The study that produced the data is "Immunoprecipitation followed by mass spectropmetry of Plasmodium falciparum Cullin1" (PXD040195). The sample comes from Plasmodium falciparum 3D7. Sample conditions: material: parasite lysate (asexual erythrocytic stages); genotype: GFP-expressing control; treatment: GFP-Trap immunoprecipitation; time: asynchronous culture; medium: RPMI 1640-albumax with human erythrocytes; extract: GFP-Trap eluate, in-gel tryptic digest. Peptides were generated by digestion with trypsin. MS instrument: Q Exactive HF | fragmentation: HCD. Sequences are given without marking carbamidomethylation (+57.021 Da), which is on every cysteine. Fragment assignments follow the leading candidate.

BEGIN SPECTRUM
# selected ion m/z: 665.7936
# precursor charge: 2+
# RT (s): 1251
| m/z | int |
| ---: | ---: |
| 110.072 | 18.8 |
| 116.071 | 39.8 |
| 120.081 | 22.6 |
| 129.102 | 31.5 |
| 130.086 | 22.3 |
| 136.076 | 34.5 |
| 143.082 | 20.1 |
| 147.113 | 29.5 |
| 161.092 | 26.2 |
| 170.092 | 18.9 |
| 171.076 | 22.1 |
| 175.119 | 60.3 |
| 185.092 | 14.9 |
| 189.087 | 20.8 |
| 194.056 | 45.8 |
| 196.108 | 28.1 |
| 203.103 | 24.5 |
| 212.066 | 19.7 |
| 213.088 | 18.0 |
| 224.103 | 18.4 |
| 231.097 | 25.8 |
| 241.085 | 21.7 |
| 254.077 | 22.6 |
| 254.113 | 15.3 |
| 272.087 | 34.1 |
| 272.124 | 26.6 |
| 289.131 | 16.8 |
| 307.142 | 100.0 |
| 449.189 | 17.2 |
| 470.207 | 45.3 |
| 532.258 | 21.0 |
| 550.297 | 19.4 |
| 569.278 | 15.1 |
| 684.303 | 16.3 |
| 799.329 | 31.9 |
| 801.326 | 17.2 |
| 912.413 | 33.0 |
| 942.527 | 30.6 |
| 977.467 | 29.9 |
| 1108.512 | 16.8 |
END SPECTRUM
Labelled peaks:
147.113	y1 +K
307.142	y2 +C
470.207	y3 +Y
569.278	y4 +V
684.303	y5 +D
799.329	y6 +D
912.413	y7 +L
189.087	b2 +ST
532.258	b5 +TEL
129.102	y1-H2O
130.086	y1-NH3
289.131	y2-H2O
171.076	b2-H2O
272.124	b3-H2O
161.092	a2
185.092	internal TT-H2O
203.103	internal TT
213.088	internal TE-H2O
231.097	internal TE
136.076	immonium Y
Match: STTELDDVYCK
Estimated confidence: 0.99
Also possible: none in contention
Modified residues: only the fixed ones | Elemental formula: C55H87N13O23S | Monoisotopic mass: 1329.5758 Da | Bond coverage: 8 of 10 | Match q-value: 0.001 | Protein match: Serine/threonine protein kinase VPS15, putative (PF3D7_0823000, Q8IB64) | Location: 12-22 | Taxon: Plasmodium falciparum | Neutral mass: 1329.573 Da | Termini: one end was not made by the enzyme